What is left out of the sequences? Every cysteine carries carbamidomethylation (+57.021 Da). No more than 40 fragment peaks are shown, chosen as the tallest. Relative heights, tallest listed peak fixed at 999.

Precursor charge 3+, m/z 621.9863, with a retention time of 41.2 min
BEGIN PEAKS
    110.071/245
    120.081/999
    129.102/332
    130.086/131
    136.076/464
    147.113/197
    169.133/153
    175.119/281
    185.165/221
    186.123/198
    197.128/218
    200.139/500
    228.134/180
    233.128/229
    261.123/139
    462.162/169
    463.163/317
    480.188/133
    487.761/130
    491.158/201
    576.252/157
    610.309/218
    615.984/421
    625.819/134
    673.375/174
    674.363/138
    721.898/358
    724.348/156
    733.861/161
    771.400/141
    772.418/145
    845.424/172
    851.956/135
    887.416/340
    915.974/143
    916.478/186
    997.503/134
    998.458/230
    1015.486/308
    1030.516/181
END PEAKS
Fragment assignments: 120.081 -> imm F; 175.119 -> y1; 487.761 -> y7^2; 615.984 -> p-H2O^3; 625.819 -> y9^2; 733.861 -> y11^2; 845.424 -> b13^2
What it could be:
* QLRSEFERLECLQR [90%]
PTMs: only the fixed ones
Elemental formula: C78H130N26O25S
Calculated mass: 1862.9421 Da
Bonds covered: 4 of 13
Measured neutral mass: 1862.937 Da

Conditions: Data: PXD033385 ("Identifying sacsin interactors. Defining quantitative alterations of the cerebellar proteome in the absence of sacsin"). The study covers Homo sapiens and Mus musculus. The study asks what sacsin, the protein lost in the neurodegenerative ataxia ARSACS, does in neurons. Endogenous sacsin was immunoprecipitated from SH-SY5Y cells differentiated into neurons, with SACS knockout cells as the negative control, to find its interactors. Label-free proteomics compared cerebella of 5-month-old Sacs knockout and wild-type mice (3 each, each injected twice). Recorded for this sample: strain: C57BL/6; material: cerebellum; genotype: wild type; extract: whole tissue lysate (8 M urea); method: Orbitrap Exploris 480. Digested with trypsin. The experiment used HCD for fragmentation.